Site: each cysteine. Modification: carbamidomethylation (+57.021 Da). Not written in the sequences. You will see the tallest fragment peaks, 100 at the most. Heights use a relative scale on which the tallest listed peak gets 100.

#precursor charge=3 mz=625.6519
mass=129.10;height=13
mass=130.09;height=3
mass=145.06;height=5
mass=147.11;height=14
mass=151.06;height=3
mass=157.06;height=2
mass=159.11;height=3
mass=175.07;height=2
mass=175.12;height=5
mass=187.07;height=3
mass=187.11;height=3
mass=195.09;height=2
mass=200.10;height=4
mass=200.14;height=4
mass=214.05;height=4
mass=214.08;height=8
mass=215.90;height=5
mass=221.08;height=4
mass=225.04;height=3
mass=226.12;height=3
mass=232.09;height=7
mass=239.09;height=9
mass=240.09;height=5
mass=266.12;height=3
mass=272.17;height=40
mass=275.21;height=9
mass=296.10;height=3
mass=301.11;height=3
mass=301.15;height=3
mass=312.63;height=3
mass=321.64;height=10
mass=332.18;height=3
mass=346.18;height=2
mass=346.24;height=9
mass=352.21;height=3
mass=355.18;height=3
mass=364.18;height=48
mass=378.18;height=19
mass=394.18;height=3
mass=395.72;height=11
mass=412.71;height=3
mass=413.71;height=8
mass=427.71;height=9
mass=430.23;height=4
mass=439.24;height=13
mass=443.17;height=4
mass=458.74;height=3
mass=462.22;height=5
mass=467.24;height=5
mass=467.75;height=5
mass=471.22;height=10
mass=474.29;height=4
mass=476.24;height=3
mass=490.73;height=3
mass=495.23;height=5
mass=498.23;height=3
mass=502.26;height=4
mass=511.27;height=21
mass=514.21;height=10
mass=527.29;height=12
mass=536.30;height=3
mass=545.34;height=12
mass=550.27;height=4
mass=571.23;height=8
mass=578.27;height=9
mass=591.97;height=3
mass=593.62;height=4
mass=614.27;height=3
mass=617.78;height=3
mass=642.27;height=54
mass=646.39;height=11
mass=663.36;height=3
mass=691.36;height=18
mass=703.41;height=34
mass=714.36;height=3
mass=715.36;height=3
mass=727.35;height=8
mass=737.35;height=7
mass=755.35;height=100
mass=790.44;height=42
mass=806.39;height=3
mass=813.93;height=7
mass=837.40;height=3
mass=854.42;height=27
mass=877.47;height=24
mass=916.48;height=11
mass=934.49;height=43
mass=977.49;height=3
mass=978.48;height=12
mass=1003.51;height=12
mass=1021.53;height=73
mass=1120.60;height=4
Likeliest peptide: TM[+15.9949]GHAGAIVSGSSGTAQAKK
P(correct): 0.99
Theoretical neutral mass: 1873.9316 Da
Share of listed intensity explained: 76%
Bonds covered: 17 of 19
Source protein: Succinate--CoA ligase [ADP-forming] subunit alpha (sucD, Q0RRJ9)
Position in protein: 243-262
Order not fixed by the main ion series: G3-H4, A16-Q17
Fragment assignments:
  129.10 y1-H2O
  130.09 y1-NH3
  145.06 internal SG
  147.11 y1
  157.06 internal SS-H2O
  159.11 internal VS-CO
  175.07 internal SS
  187.11 internal VS
  195.09 internal GH
  200.10 internal AQ
  200.14 internal AK
  214.08 internal SGS-H2O
  232.09 internal SGS
  266.12 internal GHA
  275.21 y2
  301.15 internal TAQ
  312.63 b7-H2O(2+)
  321.64 b7(2+)
  346.24 y3
  352.21 y7(2+)
  378.18 b8(2+)
  395.72 y8(2+)
  427.71 b9(2+)
  430.23 y9-H2O(2+)
  439.24 y9(2+)
  443.17 b4
  458.74 y10-H2O(2+)
  462.22 b10-H2O(2+)
  467.75 y10(2+)
  471.22 b10(2+)
  490.73 b11-H2O(2+)
  502.26 y11-H2O(2+)
  511.27 y11(2+)
  514.21 b5
  545.34 y5
  571.23 b6
  578.27 b7-CH4SO
  591.97 y19(3+)
  614.27 a7
  642.27 b7
  646.39 y6
  691.36 b8-CH4SO
  703.41 y7
  727.35 a8
  737.35 b8-H2O
  755.35 b8
  790.44 y8
  813.93 y18(2+)
  854.42 b9
  877.47 y9
  916.48 y10-H2O
  934.49 y10
  1003.51 y11-H2O
  1021.53 y11
  1120.60 y12

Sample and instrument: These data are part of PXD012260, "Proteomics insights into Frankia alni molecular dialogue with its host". Sample source (organism): Frankia alni ACN14a. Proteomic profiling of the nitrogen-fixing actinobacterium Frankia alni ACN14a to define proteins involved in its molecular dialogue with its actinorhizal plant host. Enzyme: trypsin. Spectra were acquired on Q Exactive.